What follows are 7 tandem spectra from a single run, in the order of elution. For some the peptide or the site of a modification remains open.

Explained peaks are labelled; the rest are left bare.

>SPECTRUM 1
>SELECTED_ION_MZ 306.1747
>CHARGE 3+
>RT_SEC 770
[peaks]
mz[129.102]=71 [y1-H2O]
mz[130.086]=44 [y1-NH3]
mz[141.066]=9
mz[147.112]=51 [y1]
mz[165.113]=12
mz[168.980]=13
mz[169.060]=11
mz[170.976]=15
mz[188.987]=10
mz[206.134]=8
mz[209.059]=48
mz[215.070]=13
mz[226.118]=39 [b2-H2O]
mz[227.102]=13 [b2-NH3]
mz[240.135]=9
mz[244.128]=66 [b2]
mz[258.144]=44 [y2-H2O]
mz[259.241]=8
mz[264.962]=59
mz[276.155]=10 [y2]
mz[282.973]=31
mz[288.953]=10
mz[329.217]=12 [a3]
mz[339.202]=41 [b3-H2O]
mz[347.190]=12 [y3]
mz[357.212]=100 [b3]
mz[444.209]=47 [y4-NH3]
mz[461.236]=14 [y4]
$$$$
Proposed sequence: KDIVNAEK (confidence 99%)
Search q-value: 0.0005

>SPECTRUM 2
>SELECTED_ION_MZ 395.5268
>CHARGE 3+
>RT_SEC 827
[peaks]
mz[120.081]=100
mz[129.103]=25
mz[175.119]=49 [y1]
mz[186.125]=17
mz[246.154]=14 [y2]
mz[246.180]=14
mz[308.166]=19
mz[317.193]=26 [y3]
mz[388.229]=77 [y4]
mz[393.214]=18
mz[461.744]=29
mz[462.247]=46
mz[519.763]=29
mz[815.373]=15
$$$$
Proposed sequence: SDHETGGLAAAR (confidence 90%)
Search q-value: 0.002

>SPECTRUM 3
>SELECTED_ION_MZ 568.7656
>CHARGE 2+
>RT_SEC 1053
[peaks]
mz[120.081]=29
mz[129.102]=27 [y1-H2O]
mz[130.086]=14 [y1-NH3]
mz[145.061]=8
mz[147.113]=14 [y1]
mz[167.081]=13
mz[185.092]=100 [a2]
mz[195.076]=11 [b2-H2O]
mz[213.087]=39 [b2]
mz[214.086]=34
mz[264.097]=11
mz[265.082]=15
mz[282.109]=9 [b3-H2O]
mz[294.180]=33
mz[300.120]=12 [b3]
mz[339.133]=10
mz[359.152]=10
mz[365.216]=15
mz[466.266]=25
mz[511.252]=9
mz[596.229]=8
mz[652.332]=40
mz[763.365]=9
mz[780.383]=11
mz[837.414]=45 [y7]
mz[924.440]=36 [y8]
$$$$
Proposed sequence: PDSQKSTMDK (confidence 65%)

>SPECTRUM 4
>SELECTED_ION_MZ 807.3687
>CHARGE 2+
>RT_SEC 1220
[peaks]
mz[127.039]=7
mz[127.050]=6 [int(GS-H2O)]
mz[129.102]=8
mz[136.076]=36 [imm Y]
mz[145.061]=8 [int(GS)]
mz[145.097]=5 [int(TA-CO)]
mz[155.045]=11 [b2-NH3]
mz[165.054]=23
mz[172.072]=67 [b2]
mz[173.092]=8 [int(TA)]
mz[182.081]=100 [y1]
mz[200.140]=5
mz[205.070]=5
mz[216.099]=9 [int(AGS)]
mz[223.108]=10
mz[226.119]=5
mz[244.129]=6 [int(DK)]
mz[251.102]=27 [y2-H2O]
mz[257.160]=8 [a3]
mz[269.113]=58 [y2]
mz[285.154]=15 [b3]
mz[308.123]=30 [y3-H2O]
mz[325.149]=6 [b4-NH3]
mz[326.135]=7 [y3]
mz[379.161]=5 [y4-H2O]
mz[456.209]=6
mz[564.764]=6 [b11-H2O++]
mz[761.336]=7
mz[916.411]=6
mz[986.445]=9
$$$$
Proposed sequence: GNIGTEDKTETAAGSY (confidence 85%)
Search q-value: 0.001

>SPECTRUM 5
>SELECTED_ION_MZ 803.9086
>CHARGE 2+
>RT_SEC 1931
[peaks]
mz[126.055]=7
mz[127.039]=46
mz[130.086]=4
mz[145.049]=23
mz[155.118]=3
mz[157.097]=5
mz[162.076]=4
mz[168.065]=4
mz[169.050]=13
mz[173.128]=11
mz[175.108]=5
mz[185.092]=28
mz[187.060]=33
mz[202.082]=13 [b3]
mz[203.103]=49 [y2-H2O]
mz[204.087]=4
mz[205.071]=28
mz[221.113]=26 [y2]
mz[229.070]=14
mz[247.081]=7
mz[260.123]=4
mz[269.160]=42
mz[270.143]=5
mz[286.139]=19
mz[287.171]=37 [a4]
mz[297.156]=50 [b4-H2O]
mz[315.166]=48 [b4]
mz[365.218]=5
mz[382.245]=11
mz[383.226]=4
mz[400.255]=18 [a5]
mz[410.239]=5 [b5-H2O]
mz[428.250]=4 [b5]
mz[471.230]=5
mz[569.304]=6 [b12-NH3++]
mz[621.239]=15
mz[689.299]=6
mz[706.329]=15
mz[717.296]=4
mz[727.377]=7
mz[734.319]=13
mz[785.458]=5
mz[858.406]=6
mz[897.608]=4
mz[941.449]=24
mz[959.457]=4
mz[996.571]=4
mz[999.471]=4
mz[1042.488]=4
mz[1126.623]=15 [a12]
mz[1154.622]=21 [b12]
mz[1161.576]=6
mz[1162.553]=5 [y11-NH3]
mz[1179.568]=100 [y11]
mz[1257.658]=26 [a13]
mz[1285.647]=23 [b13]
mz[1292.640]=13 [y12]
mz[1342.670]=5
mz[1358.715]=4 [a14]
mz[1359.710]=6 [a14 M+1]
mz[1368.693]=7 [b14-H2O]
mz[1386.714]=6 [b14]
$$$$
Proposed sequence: GGSIIPVRSESAMTTT (confidence 90%)
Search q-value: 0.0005

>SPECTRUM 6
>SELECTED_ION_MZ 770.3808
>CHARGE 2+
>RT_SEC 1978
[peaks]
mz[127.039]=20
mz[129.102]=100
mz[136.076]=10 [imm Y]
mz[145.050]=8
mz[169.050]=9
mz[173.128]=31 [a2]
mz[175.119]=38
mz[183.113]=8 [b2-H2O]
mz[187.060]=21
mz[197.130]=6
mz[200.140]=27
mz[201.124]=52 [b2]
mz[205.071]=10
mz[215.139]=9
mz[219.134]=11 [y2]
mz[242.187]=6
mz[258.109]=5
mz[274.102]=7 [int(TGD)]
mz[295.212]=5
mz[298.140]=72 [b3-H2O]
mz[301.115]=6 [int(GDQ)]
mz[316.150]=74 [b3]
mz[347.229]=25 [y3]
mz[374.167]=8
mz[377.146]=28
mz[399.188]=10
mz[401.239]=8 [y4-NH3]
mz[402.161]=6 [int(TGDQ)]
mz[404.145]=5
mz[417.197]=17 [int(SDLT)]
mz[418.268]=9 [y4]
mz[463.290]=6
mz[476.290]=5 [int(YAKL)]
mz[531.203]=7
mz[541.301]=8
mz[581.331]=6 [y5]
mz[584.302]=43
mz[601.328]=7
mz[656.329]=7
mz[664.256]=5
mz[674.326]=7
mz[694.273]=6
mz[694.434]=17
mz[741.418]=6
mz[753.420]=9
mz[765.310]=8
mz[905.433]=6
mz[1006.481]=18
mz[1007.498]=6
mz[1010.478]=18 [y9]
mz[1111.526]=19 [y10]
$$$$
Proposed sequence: LSDLTGDQEYAKLS (confidence 99%)
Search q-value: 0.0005

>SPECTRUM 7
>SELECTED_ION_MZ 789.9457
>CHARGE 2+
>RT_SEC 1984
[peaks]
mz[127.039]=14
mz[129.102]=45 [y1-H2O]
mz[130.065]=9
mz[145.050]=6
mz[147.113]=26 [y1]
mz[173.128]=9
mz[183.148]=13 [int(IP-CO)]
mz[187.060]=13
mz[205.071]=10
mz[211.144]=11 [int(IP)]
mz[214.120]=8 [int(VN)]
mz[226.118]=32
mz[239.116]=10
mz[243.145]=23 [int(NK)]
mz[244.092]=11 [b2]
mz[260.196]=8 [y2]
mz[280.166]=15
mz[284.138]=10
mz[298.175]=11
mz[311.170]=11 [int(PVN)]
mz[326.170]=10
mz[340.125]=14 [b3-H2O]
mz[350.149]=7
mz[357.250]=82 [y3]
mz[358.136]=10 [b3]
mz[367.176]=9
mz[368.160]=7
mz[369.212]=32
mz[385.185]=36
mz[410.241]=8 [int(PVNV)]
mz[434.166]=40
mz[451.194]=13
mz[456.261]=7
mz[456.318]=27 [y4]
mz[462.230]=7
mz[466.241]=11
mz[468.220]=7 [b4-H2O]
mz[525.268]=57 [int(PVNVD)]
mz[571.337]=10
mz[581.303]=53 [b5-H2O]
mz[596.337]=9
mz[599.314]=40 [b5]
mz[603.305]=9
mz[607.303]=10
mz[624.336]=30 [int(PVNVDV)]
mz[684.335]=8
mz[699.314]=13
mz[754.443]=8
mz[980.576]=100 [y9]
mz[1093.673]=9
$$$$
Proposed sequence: ENNKIPVNVDVPIK (confidence 99%)
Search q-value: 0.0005

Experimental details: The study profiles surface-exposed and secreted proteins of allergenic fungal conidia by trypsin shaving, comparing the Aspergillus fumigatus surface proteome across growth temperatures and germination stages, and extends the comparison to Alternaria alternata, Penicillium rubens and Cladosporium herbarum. Live conidia washed in ammonium bicarbonate, shaved with trypsin for 5 min, filtered and dried; secreted proteins purified by C4 SPE and digested. Nano-RSLC C18 reversed-phase, Q Exactive Plus/HF, positive mode, Top10 DDA with HCD. Conditions of this sample: material: resting conidia. Proteins were digested with trypsin.